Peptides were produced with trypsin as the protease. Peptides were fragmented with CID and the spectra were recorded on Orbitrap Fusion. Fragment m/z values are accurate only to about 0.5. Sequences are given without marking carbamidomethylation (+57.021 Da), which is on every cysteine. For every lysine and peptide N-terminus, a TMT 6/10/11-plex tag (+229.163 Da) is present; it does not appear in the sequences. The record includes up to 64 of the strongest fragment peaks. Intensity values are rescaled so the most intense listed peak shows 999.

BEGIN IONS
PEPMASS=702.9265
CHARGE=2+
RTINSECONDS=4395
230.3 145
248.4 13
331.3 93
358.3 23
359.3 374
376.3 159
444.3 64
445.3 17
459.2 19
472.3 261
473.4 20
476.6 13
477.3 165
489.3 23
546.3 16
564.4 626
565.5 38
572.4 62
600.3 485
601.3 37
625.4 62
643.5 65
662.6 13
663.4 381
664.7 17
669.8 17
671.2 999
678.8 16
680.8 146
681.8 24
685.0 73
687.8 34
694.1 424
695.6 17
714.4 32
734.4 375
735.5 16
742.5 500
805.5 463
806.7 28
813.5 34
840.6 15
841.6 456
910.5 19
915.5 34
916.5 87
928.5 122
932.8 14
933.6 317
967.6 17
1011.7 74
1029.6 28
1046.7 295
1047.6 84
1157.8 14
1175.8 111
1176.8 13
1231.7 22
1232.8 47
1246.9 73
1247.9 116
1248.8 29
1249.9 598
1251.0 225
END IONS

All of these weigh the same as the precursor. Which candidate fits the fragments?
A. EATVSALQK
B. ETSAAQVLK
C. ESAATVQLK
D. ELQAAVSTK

(D)

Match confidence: firm, 99%
Fragment annotation: {"564.4": "y3", "742.5": "b5", "600.3": "b3", "805.5": "y6", "841.6": "b6", "694.1": "p-H2O++", "663.4": "y4", "734.4": "y5", "359.3": "b1", "933.6": "y7", "1046.7": "y8", "472.3": "b2", "477.3": "y2", "376.3": "y1", "928.5": "b7", "331.3": "a1", "916.5": "y7-NH3", "1047.6": "y8 13C", "1011.7": "b8-H2O", "643.5": "a4", "444.3": "a2", "572.4": "a3", "565.5": "y3 13C", "601.3": "b3 13C", "915.5": "y7-H2O", "813.5": "a6", "714.4": "a5", "806.7": "y6 13C", "358.3": "y1-H2O", "473.4": "b2 13C", "910.5": "b7-H2O", "735.5": "y5 13C"}